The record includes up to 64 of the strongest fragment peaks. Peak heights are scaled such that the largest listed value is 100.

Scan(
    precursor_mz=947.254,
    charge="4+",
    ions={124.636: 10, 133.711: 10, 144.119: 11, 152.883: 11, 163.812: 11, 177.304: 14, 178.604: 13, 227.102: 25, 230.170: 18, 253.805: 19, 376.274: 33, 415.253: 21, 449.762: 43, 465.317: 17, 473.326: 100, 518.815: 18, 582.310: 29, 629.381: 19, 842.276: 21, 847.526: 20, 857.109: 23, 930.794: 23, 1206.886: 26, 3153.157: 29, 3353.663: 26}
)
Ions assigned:
  376.274 y1 +K[TMT6plex]
  473.326 y2 +P
  847.526 y5 +FVQ
  629.381 b5
  230.170 intact tag
Peptide candidates:
- [TMT6plex]-VAASASLSNMVLAPLQSMQQNQDPEVFVQPK[TMT6plex] (0.60)
Precursor neutral mass: 3784.987 Da

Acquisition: Derived from Homo sapiens. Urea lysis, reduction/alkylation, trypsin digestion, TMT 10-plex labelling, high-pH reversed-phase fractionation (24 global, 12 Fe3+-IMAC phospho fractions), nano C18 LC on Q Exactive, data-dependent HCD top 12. Conditions of this sample: strain: hiPSC-derived retinal pigment epithelium (from IMR-90 fibroblast iPSCs); material: cells. Digest: trypsin. MS instrument: Q Exactive. The software merged each recognised isotope cluster into one peak at charge 1.